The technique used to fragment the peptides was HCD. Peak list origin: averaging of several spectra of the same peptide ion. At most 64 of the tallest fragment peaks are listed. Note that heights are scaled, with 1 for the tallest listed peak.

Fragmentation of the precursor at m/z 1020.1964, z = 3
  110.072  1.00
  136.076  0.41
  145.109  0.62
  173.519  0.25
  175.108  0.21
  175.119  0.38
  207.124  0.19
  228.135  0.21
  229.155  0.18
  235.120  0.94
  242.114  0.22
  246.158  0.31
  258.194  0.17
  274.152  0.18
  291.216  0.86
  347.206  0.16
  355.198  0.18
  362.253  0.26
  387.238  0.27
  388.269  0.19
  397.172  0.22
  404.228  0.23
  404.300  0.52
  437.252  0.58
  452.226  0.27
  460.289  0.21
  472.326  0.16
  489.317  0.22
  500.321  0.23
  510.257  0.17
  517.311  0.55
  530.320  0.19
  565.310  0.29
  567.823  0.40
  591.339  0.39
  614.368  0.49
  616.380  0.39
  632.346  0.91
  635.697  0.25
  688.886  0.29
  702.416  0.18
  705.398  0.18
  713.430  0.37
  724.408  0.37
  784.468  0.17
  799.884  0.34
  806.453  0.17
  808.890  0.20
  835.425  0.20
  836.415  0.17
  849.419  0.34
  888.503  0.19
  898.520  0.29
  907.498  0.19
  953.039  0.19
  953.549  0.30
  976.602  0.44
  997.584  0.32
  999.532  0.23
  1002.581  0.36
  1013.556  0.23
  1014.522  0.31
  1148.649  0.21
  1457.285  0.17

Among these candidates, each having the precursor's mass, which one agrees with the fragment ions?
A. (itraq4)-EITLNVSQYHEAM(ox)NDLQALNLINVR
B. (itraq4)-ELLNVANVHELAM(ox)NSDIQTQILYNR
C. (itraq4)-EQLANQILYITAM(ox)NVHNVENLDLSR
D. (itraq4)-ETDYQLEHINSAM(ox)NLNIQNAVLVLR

Select B ((itraq4)-ELLNVANVHELAM(ox)NSDIQTQILYNR).

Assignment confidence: confident
Labelled peaks:
m/z 175.119: y1
m/z 452.226: y3
m/z 565.310: y4
m/z 806.453: y6
m/z 907.498: y7
m/z 1148.649: y9
m/z 274.152: b1
m/z 387.238: b2
m/z 500.321: b3
m/z 614.368: b4
m/z 713.430: b5
m/z 784.468: b6
m/z 898.520: b7
m/z 997.584: b8
m/z 567.823: b9^2+
m/z 632.346: b10^2+
m/z 688.886: b11^2+
m/z 724.408: b12^2+
m/z 246.158: a1
m/z 472.326: a3
m/z 1014.522: p-NH3^3+
m/z 110.072: immonium H
m/z 136.076: immonium Y
m/z 145.109: tag ion